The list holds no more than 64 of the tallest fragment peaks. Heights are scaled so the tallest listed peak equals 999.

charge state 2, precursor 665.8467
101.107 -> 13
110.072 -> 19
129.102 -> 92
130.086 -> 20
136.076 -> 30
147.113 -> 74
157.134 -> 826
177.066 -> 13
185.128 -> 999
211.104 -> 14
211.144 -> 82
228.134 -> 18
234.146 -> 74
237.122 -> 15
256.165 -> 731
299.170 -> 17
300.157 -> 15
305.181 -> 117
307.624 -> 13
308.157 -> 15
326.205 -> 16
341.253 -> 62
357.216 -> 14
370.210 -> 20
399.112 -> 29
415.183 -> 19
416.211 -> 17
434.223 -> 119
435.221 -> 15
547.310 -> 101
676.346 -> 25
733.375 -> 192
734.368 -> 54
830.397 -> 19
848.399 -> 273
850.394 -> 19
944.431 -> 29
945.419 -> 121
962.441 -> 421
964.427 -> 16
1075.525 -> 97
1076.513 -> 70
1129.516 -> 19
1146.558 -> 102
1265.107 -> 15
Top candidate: ALALNN[+0.9840]GEIEASK (99%)
Modified residues: deamidation on N6 | Molecular formula: C56H95N15O22 | Monoisotopic mass: 1329.6776 Da | Bond coverage: 11 of 12 | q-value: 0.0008 | From protein: Metal-dependent hydrolase (F7218_00820, A0A7K1NYB4) | Residues: 357-369 | Taxon: Helicobacter pylori
Marked peaks: b2 = 185.13, a2 = 157.13, b3 = 256.17, y9 = 962.44, y8 = 848.40, y7 = 733.38, y9-17 = 945.42, y4 = 434.22, y3 = 305.18, y11 = 1146.56, y5 = 547.31, y10 = 1075.53, y1-18 = 129.10, y1 = 147.11, y2 = 234.15, y9-18 = 944.43, y6 = 676.35, y1-17 = 130.09, y8-18 = 830.40, int. N[+0.9840]GEI = 415.18, int. LN = 228.13, y4-18 = 416.21, int. ALN = 299.17, int. GEI = 300.16, Imm-K = 101.11

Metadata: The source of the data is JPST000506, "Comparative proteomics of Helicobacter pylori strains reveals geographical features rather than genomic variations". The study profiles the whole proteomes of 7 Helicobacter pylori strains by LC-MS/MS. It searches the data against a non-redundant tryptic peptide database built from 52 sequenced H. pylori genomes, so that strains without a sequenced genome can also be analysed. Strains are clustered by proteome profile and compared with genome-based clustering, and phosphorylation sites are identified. Experimental condition: organism: Helicobacter pylori. Proteins were digested with trypsin.